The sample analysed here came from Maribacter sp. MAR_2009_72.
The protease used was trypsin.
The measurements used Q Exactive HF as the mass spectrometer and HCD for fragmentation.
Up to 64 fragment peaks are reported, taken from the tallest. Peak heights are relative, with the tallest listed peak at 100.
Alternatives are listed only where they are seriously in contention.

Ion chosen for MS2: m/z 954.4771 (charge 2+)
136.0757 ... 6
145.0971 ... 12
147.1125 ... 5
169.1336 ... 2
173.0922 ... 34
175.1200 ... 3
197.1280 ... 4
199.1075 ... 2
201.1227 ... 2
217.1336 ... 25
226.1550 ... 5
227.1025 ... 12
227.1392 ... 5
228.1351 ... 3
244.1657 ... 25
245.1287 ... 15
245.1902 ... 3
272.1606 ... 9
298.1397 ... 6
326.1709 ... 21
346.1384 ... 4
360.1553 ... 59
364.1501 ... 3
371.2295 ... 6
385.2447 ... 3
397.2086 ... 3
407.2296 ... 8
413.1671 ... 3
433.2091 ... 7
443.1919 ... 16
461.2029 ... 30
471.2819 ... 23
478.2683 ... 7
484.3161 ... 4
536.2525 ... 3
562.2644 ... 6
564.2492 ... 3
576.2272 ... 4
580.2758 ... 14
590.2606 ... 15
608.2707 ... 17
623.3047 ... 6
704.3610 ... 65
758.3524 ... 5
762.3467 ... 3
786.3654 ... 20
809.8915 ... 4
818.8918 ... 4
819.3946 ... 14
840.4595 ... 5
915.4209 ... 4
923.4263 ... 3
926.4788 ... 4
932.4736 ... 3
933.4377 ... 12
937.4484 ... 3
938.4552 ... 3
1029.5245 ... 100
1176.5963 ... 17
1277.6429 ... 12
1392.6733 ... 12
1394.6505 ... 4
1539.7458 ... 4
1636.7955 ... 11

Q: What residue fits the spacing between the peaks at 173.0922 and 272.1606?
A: The separation is 99.0684, consistent with valine (V) at residue mass 99.0684.

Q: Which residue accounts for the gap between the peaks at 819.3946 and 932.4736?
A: Subtraction gives 113.0790, which matches the residue mass of leucine or isoleucine (L/I) (113.0841).

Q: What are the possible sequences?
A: TAVPFDTFPIDPEAYPK, probability 0.99

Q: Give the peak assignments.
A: 147.1125 y1, 244.1657 y2, 407.2296 y3, 478.2683 y4, 704.3610 y6, 819.3946 y7, 932.4736 y8, 1029.5245 y9, 1176.5963 y10, 1277.6429 y11, 1392.6733 y12, 1539.7458 y13, 1636.7955 y14, 818.8918 y14++, 173.0922 b2, 272.1606 b3, 226.1550 y2-H2O, 227.1392 y2-NH3, 809.8915 y14-H2O++, 145.0971 a2, 169.1336 internal VP-CO, 197.1280 internal VP, 199.1075 internal PE-CO, 217.1336 internal PF-CO, 227.1025 internal PE, 245.1287 internal PF, 298.1397 internal PEA, 326.1709 internal PID, 346.1384 internal FDT-H2O, 360.1553 internal PFD, 364.1501 internal FDT, 413.1671 internal DPEA, 461.2029 internal PFDT, 608.2707 internal PFDTF, 623.3047 internal PIDPEA, 136.0757 Imm-Y